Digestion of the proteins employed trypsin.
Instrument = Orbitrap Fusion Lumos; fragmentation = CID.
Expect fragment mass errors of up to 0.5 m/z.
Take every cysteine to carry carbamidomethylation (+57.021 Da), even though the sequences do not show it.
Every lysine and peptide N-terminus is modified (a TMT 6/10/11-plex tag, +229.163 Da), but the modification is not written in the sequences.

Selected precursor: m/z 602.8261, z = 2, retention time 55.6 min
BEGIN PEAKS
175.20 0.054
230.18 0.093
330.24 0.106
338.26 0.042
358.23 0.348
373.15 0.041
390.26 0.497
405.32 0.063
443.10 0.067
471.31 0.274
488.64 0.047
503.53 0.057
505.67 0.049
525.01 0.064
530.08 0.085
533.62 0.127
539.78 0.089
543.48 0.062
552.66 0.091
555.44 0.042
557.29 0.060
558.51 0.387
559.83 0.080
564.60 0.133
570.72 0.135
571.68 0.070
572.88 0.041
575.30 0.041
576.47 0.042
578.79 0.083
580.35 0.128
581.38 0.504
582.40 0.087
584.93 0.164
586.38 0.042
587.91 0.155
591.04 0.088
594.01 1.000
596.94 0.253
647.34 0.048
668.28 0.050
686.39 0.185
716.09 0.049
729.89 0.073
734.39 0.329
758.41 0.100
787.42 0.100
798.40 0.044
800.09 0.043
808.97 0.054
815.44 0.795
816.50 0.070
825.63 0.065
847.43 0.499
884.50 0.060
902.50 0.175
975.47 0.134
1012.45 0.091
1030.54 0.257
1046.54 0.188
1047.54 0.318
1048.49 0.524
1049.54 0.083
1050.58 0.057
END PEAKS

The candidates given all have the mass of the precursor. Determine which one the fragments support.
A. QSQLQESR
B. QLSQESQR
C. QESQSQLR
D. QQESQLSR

B, sequence QLSQESQR. For the b and y ions, the match counts are 6 for A, 12 for B, 5 for C and 5 for D.

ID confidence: 99%
Peak annotations:
y1	175.20
a1	330.24
b1	358.23
y3-NH3	373.15
y3	390.26
b2	471.31
b3	558.51
parent-H2O 2+	594.01
y5	647.34
b4	686.39
y6	734.39
a5	787.42
b5-NH3	798.40
b5	815.44
b5 isotope	816.50
y7	847.43
b6-H2O	884.50
b6	902.50
b7-H2O	1012.45
b7	1030.54